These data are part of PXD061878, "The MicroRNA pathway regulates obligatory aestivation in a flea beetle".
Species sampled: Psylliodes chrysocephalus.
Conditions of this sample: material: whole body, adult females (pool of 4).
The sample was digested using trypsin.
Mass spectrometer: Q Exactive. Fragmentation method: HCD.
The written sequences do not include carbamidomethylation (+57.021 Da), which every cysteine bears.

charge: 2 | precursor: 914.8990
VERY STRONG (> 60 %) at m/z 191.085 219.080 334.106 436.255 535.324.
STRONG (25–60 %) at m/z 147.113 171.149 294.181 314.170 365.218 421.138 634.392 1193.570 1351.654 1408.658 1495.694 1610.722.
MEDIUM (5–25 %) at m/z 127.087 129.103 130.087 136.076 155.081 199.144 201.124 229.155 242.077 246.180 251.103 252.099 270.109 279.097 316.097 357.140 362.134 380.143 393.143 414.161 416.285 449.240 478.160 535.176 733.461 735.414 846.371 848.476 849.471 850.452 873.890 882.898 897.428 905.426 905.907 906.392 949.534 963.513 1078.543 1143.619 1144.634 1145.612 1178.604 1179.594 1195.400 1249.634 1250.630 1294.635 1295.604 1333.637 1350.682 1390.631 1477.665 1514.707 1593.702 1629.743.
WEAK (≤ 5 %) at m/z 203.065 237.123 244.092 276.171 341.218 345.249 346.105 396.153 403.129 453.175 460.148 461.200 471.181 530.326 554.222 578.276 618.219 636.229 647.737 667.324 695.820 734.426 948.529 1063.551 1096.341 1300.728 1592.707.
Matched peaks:
129.103: y1-H2O
130.087: y1-NH3
147.113: y1
155.081: b2-CH4SO
171.149: internal VV-CO
191.085: a2
199.144: internal VV
203.065: internal DS
219.080: b2
270.109: b3-CH4SO
276.171: y2-H2O
294.181: y2
314.170: internal DVV
316.097: b3-H2O
334.106: b3
341.218: internal VVAA
357.140: b4-CH4SO
365.218: y3
393.143: a4
403.129: b4-H2O
414.161: b5-CH4SO
421.138: b4
436.255: y4
460.148: b5-H2O
471.181: b6-CH4SO
478.160: b5
535.176: b6
535.324: y5
618.219: b7-H2O
634.392: y6
636.229: b7
733.461: y7
882.898: precursor-CH4SO^2
906.392: precursor-NH3^2
963.513: y9
1078.543: y10
1096.341: b11
1193.570: y11
1195.400: b12
1333.637: y13-H2O
1408.658: y14
1495.694: y15
1592.707: y16-H2O
1593.702: y16-NH3
1610.722: y16
Proposed peptides:
1. M(ox)ADSGGTDDDDVVVAAFK (0.99)
Modifications: oxidation on M1; Theoretical neutral mass: 1827.7833 Da; Share of listed intensity explained: 65%; Backbone bonds with an ion: 15 of 17; Taxon: Psylliodes chrysocephalus